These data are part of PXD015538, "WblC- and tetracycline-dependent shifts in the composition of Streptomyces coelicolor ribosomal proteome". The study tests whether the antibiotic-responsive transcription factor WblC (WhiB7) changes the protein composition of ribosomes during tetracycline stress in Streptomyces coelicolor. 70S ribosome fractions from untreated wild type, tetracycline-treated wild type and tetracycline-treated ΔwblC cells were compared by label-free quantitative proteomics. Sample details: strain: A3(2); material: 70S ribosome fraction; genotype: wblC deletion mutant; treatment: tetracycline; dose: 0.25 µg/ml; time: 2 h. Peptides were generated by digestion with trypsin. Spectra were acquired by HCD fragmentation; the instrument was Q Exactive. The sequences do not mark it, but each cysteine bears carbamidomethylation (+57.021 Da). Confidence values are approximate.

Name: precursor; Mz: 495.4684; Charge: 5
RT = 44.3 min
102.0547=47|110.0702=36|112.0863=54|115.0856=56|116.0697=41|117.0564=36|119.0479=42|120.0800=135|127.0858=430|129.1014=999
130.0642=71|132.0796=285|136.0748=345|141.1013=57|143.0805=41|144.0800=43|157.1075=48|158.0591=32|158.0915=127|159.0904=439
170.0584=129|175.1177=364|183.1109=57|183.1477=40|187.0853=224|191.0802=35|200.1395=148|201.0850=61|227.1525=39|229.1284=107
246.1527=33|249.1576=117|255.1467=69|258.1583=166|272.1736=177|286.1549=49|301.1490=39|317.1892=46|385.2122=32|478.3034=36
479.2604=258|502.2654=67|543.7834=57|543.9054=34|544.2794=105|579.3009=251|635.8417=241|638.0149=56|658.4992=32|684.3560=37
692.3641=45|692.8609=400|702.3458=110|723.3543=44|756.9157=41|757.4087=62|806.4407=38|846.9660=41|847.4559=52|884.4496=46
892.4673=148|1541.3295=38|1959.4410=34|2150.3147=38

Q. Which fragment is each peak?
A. y1 +R at 175.1177; y2 +A at 246.1527; y3 +A at 317.1892; y5 +NA at 502.2654; y7 +AE at 702.3458; y9++ +VR at 479.2604; y10++ +E at 543.7834; y11++ +A at 579.3009; y12++ +I at 635.8417; y13++ +N at 692.8609; y14++ +K at 756.9157; y15++ +V at 806.4407; y17++ +GD at 892.4673; y18+++ +K at 638.0149; y19+++ +Y at 692.3641; b2 +VW at 286.1549; y1-H2O at 157.1075; y1-NH3 at 158.0915; y2-NH3 at 229.1284; y13-NH3++ at 684.3560; b4-H2O at 544.2794; a2 at 258.1583; int(AA-CO) at 115.0856; int(AA) at 143.0805; int(AE) at 201.0850; int(KGD) at 301.1490; immonium E at 102.0547; immonium R-NH3 at 112.0863; immonium Y at 136.0748; immonium W at 159.0904

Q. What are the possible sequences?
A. VWIYKGDVKNIAEVRAENAAAR (firm, 98%)

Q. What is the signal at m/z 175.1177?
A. Peak at m/z 175.1177, assigned y1: the last residue (R), charge 1+.

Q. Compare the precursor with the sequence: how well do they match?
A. Against the calculated m/z of 495.4720, the error is -7.3 ppm.

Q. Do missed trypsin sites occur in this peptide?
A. 3 left uncut: after K5, K9 and R15.

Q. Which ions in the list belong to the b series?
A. b2.